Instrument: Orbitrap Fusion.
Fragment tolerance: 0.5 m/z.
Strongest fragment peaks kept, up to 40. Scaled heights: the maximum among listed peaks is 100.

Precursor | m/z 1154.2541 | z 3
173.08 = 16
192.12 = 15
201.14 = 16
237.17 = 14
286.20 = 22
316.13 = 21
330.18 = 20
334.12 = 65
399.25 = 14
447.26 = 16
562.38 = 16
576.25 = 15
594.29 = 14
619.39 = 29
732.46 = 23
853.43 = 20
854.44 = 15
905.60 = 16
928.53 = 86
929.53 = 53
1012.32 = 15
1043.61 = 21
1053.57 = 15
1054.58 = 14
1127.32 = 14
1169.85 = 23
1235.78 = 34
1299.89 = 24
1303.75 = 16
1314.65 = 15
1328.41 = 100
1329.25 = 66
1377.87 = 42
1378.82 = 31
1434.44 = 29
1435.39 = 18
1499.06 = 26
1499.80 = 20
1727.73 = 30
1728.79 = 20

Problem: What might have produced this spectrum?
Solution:
1. YTSIELVGEMSEVVDR[+10.0083]NPQFLDPVLGYLMK[+8.0142] (confident)

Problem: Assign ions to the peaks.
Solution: 1328.41 [y23(2+)] | 928.53 [y8] | 334.12 [b3-H2O] | 929.53 [y8+i] | 1377.87 [y24(2+)] | 619.39 [y5] | 1434.44 [y25(2+)] | 1499.06 [y26(2+)] | 1299.89 [y22(2+)] | 732.46 [y6] | 1169.85 [y20(2+)] | 286.20 [y2] | 1043.61 [y9] | 562.38 [y4] | 447.26 [b4-H2O] | 1303.75 [y11] | 1012.32 [y17(2+)] | 576.25 [b5-H2O] | 399.25 [y3] | 237.17 [a2] | 594.29 [b5]

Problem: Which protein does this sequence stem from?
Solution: Transportin-3 (TNPO3, Q9Y5L0), residues 479 to 508.

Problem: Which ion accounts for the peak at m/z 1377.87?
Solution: The ion observed at m/z 1377.87 is y24(2+). It represents the last 24 residues (VGEMSEVVDRNPQFLDPVLGYLMK), charge 2+.

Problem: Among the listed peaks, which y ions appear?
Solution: y2, y3, y4, y5, y6, y8, y9, y11, y17, y20, y22, y23, y24, y25 and y26.